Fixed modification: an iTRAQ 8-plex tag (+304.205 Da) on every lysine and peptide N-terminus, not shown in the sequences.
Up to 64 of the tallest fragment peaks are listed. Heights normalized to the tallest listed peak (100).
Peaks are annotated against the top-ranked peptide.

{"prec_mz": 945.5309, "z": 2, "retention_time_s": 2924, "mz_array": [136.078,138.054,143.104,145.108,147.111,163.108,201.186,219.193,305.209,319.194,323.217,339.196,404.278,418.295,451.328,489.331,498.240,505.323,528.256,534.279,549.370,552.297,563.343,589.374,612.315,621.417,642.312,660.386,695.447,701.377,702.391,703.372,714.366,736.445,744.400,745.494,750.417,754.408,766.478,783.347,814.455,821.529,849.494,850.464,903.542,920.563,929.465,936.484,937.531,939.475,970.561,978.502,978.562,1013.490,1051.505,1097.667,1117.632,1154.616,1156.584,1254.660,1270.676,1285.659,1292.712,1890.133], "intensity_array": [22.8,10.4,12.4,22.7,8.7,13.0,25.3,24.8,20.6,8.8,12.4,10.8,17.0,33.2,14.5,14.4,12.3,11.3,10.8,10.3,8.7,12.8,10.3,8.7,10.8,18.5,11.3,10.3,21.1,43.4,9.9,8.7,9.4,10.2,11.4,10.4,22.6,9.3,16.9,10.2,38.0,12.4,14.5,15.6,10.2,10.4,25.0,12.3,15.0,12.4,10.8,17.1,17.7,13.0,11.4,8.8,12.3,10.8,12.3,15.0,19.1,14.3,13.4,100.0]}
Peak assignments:
  621.417 y3 +IGK
  736.445 y4 +D
  970.561 y6 +SF
  1117.632 y7 +F
  701.377 y10^2 +GNL
  418.295 b1 +L
  489.331 b2 +A
  660.386 b4 +GN
  920.563 b6 +LF
  903.542 b6-NH3
  305.209 intact tag
Candidates:
- LAGNLFSFDIGK (0.99)
Modified residues: only the fixed ones
Chemical formula: C74[13C]14H140N20[15N]2O23
Monoisotopic mass: 1889.0872 Da
Bonds covered: 7 of 11
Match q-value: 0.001
Neutral mass: 1889.047 Da

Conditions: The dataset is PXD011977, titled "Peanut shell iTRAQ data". This one is from Arachis hypogaea. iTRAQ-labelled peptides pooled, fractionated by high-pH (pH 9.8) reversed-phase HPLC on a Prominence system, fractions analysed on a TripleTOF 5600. Experimental condition: run type: fraction series; material: shell; extract: high-pH reversed-phase peptide fraction; itraq channels: mixed treatment conditions. Protease: trypsin. Data were collected on TripleTOF 5600.